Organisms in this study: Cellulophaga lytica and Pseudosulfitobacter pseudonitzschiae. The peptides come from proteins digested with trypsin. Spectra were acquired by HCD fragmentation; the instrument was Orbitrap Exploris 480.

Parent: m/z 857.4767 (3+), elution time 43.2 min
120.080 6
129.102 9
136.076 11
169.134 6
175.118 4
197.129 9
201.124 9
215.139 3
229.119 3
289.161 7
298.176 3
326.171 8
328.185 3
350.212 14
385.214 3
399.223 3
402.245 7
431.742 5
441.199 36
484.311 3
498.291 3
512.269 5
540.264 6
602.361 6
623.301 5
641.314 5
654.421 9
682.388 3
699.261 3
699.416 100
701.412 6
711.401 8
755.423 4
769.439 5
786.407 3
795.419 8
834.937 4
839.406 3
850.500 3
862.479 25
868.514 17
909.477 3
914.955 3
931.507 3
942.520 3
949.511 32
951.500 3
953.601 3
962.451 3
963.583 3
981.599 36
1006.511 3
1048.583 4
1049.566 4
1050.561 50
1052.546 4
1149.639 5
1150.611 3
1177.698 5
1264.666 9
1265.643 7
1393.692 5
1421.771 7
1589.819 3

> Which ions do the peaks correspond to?
y1 +R 175.12
y3 +GG 289.16
y4 +L 402.25
y6 +SI 602.36
y7 +P 699.42
y7²⁺ 350.21
y8 +Y 862.48
y8²⁺ 431.74
y9 +S 949.51
y10 +T 1050.56
y11 +V 1149.64
y12 +D 1264.67
y13 +E 1393.69
y15 +PV 1589.82
y15²⁺ 795.42
b4 484.31
b6 +GI 654.42
b7 +D 769.44
b8 +V 868.51
b9 +I 981.60
b11 +PV 1177.70
b13 +ED 1421.77
b13²⁺ 711.40
y4-NH3 385.21
y7-NH3 682.39
y9-H2O 931.51
y15-H2O²⁺ 786.41
b8-H2O 850.50
b9-H2O 963.58
a9 953.60
int PV-CO 169.13
int PV 197.13
int VT 201.12
int ID 229.12
int PSI 298.18
int PVE 326.17
int IDV 328.19
int LGID 399.22
int PVED 441.20
int PVEDV 540.26
int PVEDVT 641.31
imm. Y 136.08

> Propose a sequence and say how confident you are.
IKELGIDVIPVEDVTSYPSILGGR
ID confidence: very high, 99%

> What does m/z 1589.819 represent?
The signal at m/z 1589.819 is annotated y15: the last 15 residues (PVEDVTSYPSILGGR), charge 1+.

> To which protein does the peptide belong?
Bifunctional purine biosynthesis protein PurH (purH, F0RCD0, Cellulophaga lytica), residues 44 to 67.

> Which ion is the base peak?
m/z: 699.416 | Ion: y7 | Description: the last 7 residues (PSILGGR), charge 1+